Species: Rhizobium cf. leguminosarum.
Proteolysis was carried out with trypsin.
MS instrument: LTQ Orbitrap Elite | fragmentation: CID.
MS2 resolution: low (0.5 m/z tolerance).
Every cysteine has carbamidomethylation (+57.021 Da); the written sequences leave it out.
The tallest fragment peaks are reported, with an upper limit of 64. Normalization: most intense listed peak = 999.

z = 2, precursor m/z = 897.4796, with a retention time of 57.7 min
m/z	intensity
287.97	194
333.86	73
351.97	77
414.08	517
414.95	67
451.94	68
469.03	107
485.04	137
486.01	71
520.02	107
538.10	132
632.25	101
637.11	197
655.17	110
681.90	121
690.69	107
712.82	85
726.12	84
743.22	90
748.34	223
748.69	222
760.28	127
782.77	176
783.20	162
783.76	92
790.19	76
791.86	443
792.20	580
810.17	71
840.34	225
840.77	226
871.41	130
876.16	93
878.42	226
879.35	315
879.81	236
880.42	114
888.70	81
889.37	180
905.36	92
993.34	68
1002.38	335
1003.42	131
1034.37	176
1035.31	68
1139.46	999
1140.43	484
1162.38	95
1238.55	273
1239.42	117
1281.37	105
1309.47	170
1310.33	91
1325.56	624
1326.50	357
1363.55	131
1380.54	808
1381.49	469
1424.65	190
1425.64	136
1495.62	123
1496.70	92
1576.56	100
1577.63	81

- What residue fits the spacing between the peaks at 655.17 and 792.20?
  For a gap of 137.03, the match is histidine (H), with residue mass 137.06.

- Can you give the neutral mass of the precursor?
  Result 1792.945 Da; calc: (m/z − 1.00728) × 2.

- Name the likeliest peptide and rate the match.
  NPSAVSVHLEQFAPVAK 99%

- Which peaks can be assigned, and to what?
  y4 (414.08), y5 (485.04), y6 (632.25), y7 (760.28), y8 (889.37), y9 (1002.38), y10 (1139.46), y11 (1238.55), y12 (1325.56), y13 (1424.65), y13 2+ (712.82), y14 (1495.62), y14 2+ (748.34), y15 2+ (791.86), y16 2+ (840.77), b5 (469.03), b7 (655.17), b8 (792.20), b9 (905.36), b10 (1034.37), b11 (1162.38), b12 (1309.47), b13 (1380.54), b13 2+ (690.69), b15 (1576.56), y7-NH3 (743.22), y8-H2O (871.41), b4-H2O (351.97), b5-NH3 (451.94), b6-H2O (538.10), b7-H2O (637.11), b13-NH3 (1363.55), y4 isotope (414.95), y9 isotope (1003.42), b10 isotope (1035.31), y10 isotope (1140.43), y11 isotope (1239.42), b12 isotope (1310.33), y12 isotope (1326.50), b13 isotope (1381.49), y13 isotope (1425.64), y14 isotope (1496.70), b15 isotope (1577.63)

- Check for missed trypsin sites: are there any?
  There are none.